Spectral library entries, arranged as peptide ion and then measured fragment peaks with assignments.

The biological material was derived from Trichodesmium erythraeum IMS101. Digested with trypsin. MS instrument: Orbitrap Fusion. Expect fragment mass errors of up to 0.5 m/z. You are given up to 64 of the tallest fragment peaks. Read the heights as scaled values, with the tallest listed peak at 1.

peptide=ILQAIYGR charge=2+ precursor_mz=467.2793
130.2,0.116;
136.1,0.151 (Y immonium);
157.1,0.077 (y1-H2O+);
158.1,0.097;
172.1,0.063;
175.1,0.409 (y1+);
182.1,0.074;
185.2,0.112;
186.1,0.070;
199.2,0.567 (a2+);
200.2,0.155;
201.2,0.081;
215.2,0.141;
226.1,0.069;
227.2,0.167 (b2+);
232.2,0.158 (y2+);
242.1,0.096;
286.2,0.084;
296.2,0.078;
304.1,0.150;
313.1,0.159;
345.1,0.275;
345.7,0.123;
355.1,0.068 (b3+);
378.2,0.130 (y3-NH3+);
395.2,0.327 (y3+);
396.2,0.106 (y3+ isotope);
399.1,0.109;
400.2,0.067;
417.3,0.217;
418.2,0.129;
427.1,0.092;
458.4,0.158 (prec-H2O++);
494.2,0.078;
508.3,0.357 (y4+);
509.2,0.143 (y4+ isotope);
514.2,0.075;
515.2,0.092;
516.3,0.089;
517.3,0.080;
522.2,0.073;
532.2,0.143;
540.2,0.091;
541.2,0.072;
557.3,0.078;
579.3,0.876 (y5+);
580.3,0.355 (y5+ isotope);
586.3,0.067;
587.3,0.077;
588.3,0.082;
618.3,0.221;
619.3,0.069;
671.4,0.076;
672.3,0.084;
689.3,0.286;
690.3,0.404 (y6-NH3+);
691.3,0.157 (y6-NH3+ isotope);
707.3,1.000 (y6+);
708.3,0.427 (y6+ isotope);
731.4,0.168 (a7+);
732.4,0.081;
786.4,0.081;
820.4,0.256 (y7+);
821.4,0.140 (y7+ isotope)
Confidence in the match: near certain

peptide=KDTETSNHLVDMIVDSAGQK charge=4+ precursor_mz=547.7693
128.9,0.042;
129.2,0.060;
130.2,0.040;
147.1,0.042 (y1+);
215.1,0.041;
244.2,0.040 (b2+);
257.2,0.052 (y2-H2O+);
258.2,0.048;
328.2,0.042 (b3-NH3+);
331.1,0.042;
332.3,0.142 (y3+);
403.2,0.103 (y4+);
443.2,0.088;
443.7,0.047;
457.2,0.176;
457.7,0.149 (b8++);
458.2,0.057;
475.3,0.094;
476.3,0.040;
490.3,0.248 (y5+);
491.3,0.080 (y5+ isotope);
499.7,0.072;
500.2,0.060;
513.7,0.156 (b9++);
514.3,0.127;
514.7,0.054;
563.3,0.109 (b10++);
563.8,0.080;
587.3,0.083 (y6-H2O+);
588.3,0.065;
604.3,0.150;
605.3,0.693 (y6+);
606.3,0.240 (y6+ isotope);
611.8,0.063 (b11-H2O++);
612.3,0.169;
612.7,0.108;
613.2,0.049;
620.8,0.995;
621.2,1.000 (b11++);
621.7,0.407;
622.2,0.083;
648.3,0.062;
648.8,0.064;
677.2,0.039;
678.3,0.038;
686.3,0.179 (b12++);
686.7,0.140;
687.3,0.129;
704.3,0.417 (y7+);
705.3,0.185 (y7+ isotope);
706.4,0.046;
717.4,0.052;
729.3,0.046;
743.3,0.059;
767.3,0.049;
776.3,0.057 (b7+);
896.4,0.038 (b8-NH3+);
913.4,0.089 (b8+);
914.3,0.057 (b8+ isotope);
997.4,0.055;
998.4,0.040;
1112.4,0.076;
1113.4,0.043;
1240.5,0.040 (b11+)
Confidence in the match: near certain

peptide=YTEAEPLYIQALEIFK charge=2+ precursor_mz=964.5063
129.1,0.566 (y1-H2O+);
183.1,0.696;
237.1,0.840 (a2+);
242.0,0.627;
247.1,0.593 (b2-H2O+);
265.1,0.486 (b2+);
276.1,0.487 (y2-H2O+);
294.1,0.543 (y2+);
310.4,0.476;
312.1,0.536;
313.0,0.614;
314.1,0.525;
324.1,1.000;
374.2,0.685;
376.1,0.656 (b3-H2O+);
394.1,0.563 (b3+);
407.2,0.542 (y3+);
422.1,0.477;
423.2,0.618;
425.1,0.580;
438.2,0.496;
442.2,0.566;
447.1,0.692 (b4-H2O+);
458.2,0.749;
465.1,0.573 (b4+);
496.2,0.465;
520.1,0.467;
536.1,0.610 (y4+);
551.1,0.733;
555.7,0.554;
561.1,0.621;
571.2,0.482;
581.2,0.517;
585.4,0.631;
589.2,0.488;
615.3,0.479;
616.3,0.571;
638.2,0.608;
650.3,0.812;
686.4,0.732;
702.4,0.490;
709.3,0.464;
718.3,0.531;
720.4,0.875 (y6+);
721.2,0.642;
755.3,0.502;
775.9,0.718;
784.3,0.468;
799.5,0.492;
800.4,0.580;
831.5,0.728;
832.5,0.494;
835.3,0.572;
838.4,0.495;
878.3,0.799;
900.5,0.528;
928.5,0.556;
956.8,0.495;
957.5,0.465;
1015.2,0.565;
1048.2,0.558;
1050.1,0.833;
1125.5,0.480;
1334.7,0.682 (y11+)
Confidence in the match: near certain

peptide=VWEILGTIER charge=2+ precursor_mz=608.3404
127.4,0.293;
130.2,0.080;
132.1,0.044;
136.1,0.069;
157.1,0.045 (y1-H2O+);
159.1,0.110 (W immonium);
175.1,0.174 (y1+);
187.1,0.158;
197.1,0.067;
199.2,0.043;
216.1,0.046;
226.1,0.077;
243.1,0.055;
258.1,0.229 (a2+);
259.1,0.080;
269.2,0.043;
284.1,0.061;
286.1,0.460 (b2+);
287.1,0.140;
288.1,0.054;
298.1,0.051;
299.1,0.081;
301.2,0.044;
316.2,0.228;
326.2,0.046;
350.2,0.047;
356.2,0.050;
357.1,0.042;
367.1,0.056;
400.2,0.042 (y3-NH3+);
401.2,0.049 (y7++);
415.2,0.336 (b3+);
416.2,0.072 (b3+ isotope);
417.2,0.057 (y3+);
429.2,0.062;
496.2,0.066;
514.2,0.055;
518.2,0.082 (y4+);
528.3,0.049 (b4+);
557.2,0.050 (y5-H2O+);
558.3,0.048;
575.3,0.750 (y5+);
575.9,0.044;
576.3,0.216;
670.3,0.057;
688.4,0.554 (y6+);
689.4,0.141 (y6+ isotope);
690.3,0.047;
698.4,0.098 (b6+);
699.4,0.047 (b6+ isotope);
722.3,0.070;
726.3,0.074;
796.4,0.128;
796.9,0.055;
801.4,0.661 (y7+);
802.4,0.169 (y7+ isotope);
839.4,0.069;
840.4,0.051;
912.4,0.115 (b8+);
913.4,0.090;
930.4,1.000 (y8+);
931.5,0.455 (y8+ isotope);
932.5,0.063;
1116.5,0.083 (y9+)
Confidence in the match: near certain

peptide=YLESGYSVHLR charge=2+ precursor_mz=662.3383
128.9,0.063;
135.7,0.063;
136.1,0.668;
147.1,0.076;
169.2,0.081;
175.1,0.136 (y1+);
200.2,0.080;
215.2,0.059;
243.1,0.067;
249.1,0.934 (a2+);
250.1,0.089;
277.1,0.278 (b2+);
288.2,0.150 (y2+);
318.0,0.121;
406.2,0.062 (b3+);
408.2,0.110 (y3-NH3+);
423.1,0.062;
425.2,0.222 (y3+);
474.5,0.061;
506.3,0.081 (y4-H2O+);
515.2,0.150 (y9-H2O++);
516.2,0.098;
524.3,0.118 (y4+);
525.2,0.060;
526.3,0.073;
528.0,0.071;
536.3,0.062;
546.9,0.059;
561.3,0.102;
563.3,0.071;
586.8,0.059;
588.2,0.102;
611.3,0.309 (y5+);
612.4,0.079 (y5+ isotope);
622.3,0.063;
628.3,0.067;
631.3,0.067;
639.2,0.059;
670.3,0.081;
697.4,0.060;
727.4,0.141;
728.3,0.141;
731.4,0.180;
732.3,0.213;
774.3,0.146 (y6+);
775.3,0.091 (y6+ isotope);
793.4,0.072;
827.3,0.079;
831.4,0.326 (y7+);
832.4,0.197 (y7+ isotope);
901.4,0.071 (y8-NH3+);
918.5,0.919 (y8+);
919.4,0.288 (y8+ isotope);
923.5,0.059;
925.5,0.126;
939.4,0.063;
989.6,0.064;
1029.4,0.138;
1030.5,0.073;
1047.4,1.000 (y9+);
1048.4,0.486 (y9+ isotope);
1049.0,0.076;
1049.5,0.085;
1160.5,0.072 (y10+)
Confidence in the match: near certain